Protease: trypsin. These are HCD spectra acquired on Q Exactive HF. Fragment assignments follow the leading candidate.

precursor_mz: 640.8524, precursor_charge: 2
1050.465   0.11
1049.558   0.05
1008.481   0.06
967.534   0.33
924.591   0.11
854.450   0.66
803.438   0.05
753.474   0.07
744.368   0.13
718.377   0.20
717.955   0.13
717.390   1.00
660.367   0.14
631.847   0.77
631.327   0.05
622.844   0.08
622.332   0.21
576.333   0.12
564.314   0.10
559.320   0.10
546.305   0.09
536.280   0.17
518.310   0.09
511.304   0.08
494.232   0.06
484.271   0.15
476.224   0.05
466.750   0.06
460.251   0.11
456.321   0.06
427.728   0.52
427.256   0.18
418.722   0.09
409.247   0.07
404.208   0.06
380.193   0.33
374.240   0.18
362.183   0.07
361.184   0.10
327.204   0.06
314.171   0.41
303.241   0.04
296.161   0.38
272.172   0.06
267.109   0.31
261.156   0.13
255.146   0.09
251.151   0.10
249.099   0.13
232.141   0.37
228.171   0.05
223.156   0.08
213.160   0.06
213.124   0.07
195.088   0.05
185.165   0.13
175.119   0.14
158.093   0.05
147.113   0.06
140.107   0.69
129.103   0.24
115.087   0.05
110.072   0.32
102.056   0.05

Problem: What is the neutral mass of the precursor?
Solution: First m/z − 1.00728, then × 2: 1279.690 Da.

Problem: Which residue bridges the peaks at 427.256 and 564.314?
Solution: Here the gap is 137.058, a match for histidine (H) with its residue mass of 137.059.

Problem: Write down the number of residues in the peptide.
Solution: The peptide is 11 residues long.

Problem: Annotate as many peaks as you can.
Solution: 102.056 (a1), 110.072 (Imm-H), 158.093 (y1-NH3), 175.119 (y1), 195.088 (HG internal), 223.156 (LH-CO internal), 232.141 (y2), 251.151 (LH internal), 296.161 (b2-H2O), 314.171 (b2), 361.184 (y3), 409.247 (b3-H2O), 418.722 (y8-H2O^2), 427.256 (b3), 427.728 (y8^2), 460.251 (y4), 484.271 (y9^2), 546.305 (b4-H2O), 559.320 (y5), 564.314 (b4), 576.333 (y10^2), 631.847 (parent-H2O^2), 660.367 (y6), 717.390 (y7), 803.438 (b7-H2O), 854.450 (y8), 967.534 (y9), 1049.558 (b9)

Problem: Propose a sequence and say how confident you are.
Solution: {"EK[+56.0262]LHGTVVEGR": "fairly high, 90%"}

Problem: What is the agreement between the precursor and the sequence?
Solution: With a calculated m/z of 640.8515, the error comes to +1.4 ppm.

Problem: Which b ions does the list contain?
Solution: b2, b3, b4 and b9.

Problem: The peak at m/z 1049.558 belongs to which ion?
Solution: m/z 1049.558: b9, the first 9 residues (EKLHGTVVE), charge 1+.

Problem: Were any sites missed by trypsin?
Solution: None were missed.